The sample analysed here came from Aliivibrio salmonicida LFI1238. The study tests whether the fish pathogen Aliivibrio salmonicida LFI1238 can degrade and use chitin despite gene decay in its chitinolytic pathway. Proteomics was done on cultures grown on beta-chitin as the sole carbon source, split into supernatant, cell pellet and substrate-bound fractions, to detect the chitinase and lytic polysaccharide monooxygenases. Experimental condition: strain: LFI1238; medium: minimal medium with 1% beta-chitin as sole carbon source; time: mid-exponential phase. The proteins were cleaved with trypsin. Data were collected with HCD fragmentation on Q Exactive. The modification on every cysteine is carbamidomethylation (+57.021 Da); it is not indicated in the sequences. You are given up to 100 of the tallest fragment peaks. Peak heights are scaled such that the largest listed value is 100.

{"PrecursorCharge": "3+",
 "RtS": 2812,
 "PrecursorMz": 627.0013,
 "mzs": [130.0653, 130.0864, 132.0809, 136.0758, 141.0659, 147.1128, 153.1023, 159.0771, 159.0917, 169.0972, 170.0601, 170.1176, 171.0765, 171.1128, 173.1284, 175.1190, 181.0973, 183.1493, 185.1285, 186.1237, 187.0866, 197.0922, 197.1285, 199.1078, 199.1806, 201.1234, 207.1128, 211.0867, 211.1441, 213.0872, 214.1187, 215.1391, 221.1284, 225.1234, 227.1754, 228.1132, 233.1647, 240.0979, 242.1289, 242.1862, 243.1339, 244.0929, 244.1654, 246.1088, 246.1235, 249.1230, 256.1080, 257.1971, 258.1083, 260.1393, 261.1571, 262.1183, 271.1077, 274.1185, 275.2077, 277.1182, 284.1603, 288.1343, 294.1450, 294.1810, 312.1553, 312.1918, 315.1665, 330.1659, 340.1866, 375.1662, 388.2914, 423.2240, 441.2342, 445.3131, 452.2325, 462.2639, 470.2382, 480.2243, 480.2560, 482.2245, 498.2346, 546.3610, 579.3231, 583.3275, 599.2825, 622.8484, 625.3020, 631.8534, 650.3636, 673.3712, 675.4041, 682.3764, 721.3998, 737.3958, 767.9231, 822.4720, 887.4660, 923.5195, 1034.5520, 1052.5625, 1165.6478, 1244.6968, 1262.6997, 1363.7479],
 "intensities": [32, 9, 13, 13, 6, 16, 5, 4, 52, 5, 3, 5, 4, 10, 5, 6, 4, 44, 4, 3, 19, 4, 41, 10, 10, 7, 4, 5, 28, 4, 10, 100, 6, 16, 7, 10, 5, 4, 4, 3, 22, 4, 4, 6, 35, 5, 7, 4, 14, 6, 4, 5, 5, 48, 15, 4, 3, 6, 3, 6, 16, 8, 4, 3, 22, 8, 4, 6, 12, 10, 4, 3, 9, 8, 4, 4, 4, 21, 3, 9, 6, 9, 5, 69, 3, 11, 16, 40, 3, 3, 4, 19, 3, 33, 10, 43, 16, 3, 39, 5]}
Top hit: ELSWTPLETFETGLKK
Conf.: 0.99
Chemical formula: C87H135N19O27
Monoisotopic mass: 1877.9775 Da
Mass error: +2.4 ppm
Bonds covered: 14 of 15
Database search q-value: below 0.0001
From protein: dTDP-glucose 4,6-dehydratase (rmlB, B6EHC6)
Residues: 320-335
Species: Aliivibrio salmonicida
Neutral mass: 1877.982 Da
Matched peaks:
mz,ion
130.0864,y1-NH3
141.0659,TG-H2O internal
147.1128,y1
159.0771,TG internal
159.0917,imm(W)
171.1128,GL internal
173.1284,LS-CO internal
181.0973,TP-H2O internal
183.1493,PL-CO internal
199.1078,TP internal
201.1234,LS internal
211.1441,PL internal
215.1391,a2
221.1284,TF-CO internal
225.1234,b2-H2O
242.1862,LK internal
243.1339,b2
246.1235,SW-CO internal
249.1230,TF internal
256.1080,SW-H2O internal
257.1971,y2-H2O
260.1393,WT-CO internal
274.1185,SW internal
275.2077,y2
277.1182,FE internal
288.1343,WT internal
294.1810,TPL-H2O internal
312.1553,b3-H2O
312.1918,TPL internal
330.1659,b3
340.1866,PLE internal
375.1662,SWT internal
388.2914,y3
441.2342,TPLE internal
445.3131,y4
462.2639,y8²⁺
498.2346,b4-H2O
546.3610,y5
583.3275,y10²⁺
599.2825,b5-H2O
622.8484,y11-H2O²⁺
631.8534,y11²⁺
673.3712,y12-H2O²⁺
675.4041,y6
682.3764,y12²⁺
822.4720,y7
923.5195,y8
1034.5520,y9-H2O
1052.5625,y9
1165.6478,y10
1244.6968,y11-H2O
1262.6997,y11
1363.7479,y12